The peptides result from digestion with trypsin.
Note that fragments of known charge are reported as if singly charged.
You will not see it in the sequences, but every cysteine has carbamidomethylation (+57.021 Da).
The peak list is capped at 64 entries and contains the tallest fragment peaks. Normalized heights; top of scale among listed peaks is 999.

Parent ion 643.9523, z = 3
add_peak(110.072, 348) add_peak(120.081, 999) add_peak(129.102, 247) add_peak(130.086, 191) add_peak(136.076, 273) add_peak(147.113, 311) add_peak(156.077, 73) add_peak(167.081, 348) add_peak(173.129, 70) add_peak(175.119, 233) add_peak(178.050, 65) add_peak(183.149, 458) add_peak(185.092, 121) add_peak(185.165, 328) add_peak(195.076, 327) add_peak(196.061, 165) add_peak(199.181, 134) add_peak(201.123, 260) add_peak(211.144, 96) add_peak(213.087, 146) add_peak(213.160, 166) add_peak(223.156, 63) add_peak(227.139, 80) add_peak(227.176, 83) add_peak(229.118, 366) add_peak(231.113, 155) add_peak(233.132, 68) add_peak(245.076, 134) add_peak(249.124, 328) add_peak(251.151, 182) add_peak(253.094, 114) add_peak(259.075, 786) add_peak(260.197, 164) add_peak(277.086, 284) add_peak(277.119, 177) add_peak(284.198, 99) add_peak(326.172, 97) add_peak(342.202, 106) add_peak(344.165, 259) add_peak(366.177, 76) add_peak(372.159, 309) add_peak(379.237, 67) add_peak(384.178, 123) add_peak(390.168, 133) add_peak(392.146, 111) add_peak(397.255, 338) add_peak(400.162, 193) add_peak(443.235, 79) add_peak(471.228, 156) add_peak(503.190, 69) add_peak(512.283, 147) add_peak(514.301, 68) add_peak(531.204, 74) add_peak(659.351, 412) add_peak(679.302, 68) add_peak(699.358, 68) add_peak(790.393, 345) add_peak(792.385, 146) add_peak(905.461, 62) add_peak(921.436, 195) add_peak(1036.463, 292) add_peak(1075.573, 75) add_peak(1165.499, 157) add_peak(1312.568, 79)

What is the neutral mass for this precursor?
1928.835 Da, from (m/z − 1.00728) × 3.

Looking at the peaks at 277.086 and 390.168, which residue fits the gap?
The residue matching the gap of 113.082 is leucine or isoleucine (L/I), residue mass 113.084.

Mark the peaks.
{"110.072": "imm H", "120.081": "imm F", "129.102": "y_1-H2O+", "130.086": "y_1-NH3+", "147.113": "y_1+", "185.165": "int(IV-CO)", "201.123": "int(VE-CO)", "213.087": "b_2-CH4SO+", "213.160": "int(IV)", "223.156": "int(HL-CO)", "229.118": "int(VE)", "245.076": "int(ED)", "249.124": "int(EF-CO)", "251.151": "int(HL)", "253.094": "int(DH)", "259.075": "b_2-H2O+", "260.197": "y_2+", "277.086": "b_2+", "277.119": "int(EF)", "326.172": "b_3-CH4SO+", "342.202": "int(IVE)", "366.177": "int(DHL)", "372.159": "b_3-H2O+", "390.168": "b_3+", "392.146": "int(FED)", "397.255": "y_3+", "400.162": "int(FDH)", "471.228": "b_4-H2O+", "512.283": "y_4+", "531.204": "int(MFDH)", "659.351": "y_5+", "790.393": "y_6+", "921.436": "y_7+", "1036.463": "y_8+", "1165.499": "y_9+", "1312.568": "y_10+"}

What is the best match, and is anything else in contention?
EM[Oxidation]IVEFEDMMFDHLK
Match probability: 0.99

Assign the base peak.
That's imm F at m/z 120.081, in other words the immonium ion of phenylalanine.

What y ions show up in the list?
y1, y2, y3, y4, y5, y6, y7, y8, y9 and y10.